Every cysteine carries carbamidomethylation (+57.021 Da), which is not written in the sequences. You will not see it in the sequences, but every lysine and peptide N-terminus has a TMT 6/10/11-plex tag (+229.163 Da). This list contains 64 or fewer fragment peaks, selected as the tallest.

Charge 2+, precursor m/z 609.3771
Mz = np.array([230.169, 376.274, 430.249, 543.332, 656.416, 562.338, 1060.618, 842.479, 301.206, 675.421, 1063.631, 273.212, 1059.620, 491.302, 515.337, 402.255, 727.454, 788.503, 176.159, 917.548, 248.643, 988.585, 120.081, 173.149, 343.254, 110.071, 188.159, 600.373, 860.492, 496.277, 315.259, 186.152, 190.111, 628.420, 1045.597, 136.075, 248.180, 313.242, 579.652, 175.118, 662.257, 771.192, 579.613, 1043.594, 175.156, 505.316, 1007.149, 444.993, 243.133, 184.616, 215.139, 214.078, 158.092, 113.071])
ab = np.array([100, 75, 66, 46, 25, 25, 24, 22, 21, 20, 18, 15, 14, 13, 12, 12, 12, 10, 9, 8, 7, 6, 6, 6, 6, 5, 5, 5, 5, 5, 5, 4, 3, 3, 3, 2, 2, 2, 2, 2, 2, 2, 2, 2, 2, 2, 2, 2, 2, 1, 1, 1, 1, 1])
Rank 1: AEIIADK - 99%
Modifications: only the fixed ones
Elemental formula: C49[13C]8H98N10[15N]2O16
Error: -3.0 ppm
Matched intensity: 75%
Protein match: Heterogeneous nuclear ribonucleoprotein A0 (Hnrnpa0, Q9CX86)
Protein positions: 127-133
Protein's organism: Mus musculus
Neutral mass: 1216.740 Da
Residues the ladder does not order: none
Annotation:
| m/z | ion |
|---|---|
| 215.139 | internal EI-CO |
| 230.169 | tag ion |
| 243.133 | internal EI |
| 273.212 | a1 |
| 301.206 | b1 |
| 376.274 | y1 |
| 402.255 | a2 |
| 430.249 | b2 |
| 491.302 | y2 |
| 515.337 | a3 |
| 543.332 | b3 |
| 562.338 | y3 |
| 600.373 | p-H2O++ |
| 628.420 | a4 |
| 656.416 | b4 |
| 675.421 | y4 |
| 727.454 | b5 |
| 788.503 | y5 |
| 842.479 | b6 |
| 917.548 | y6 |

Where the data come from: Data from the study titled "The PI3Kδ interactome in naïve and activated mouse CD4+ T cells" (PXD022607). Taxonomy: Mus musculus. Proteins were proteolysed with trypsin. Recorded with HCD fragmentation (instrument: Q Exactive Plus).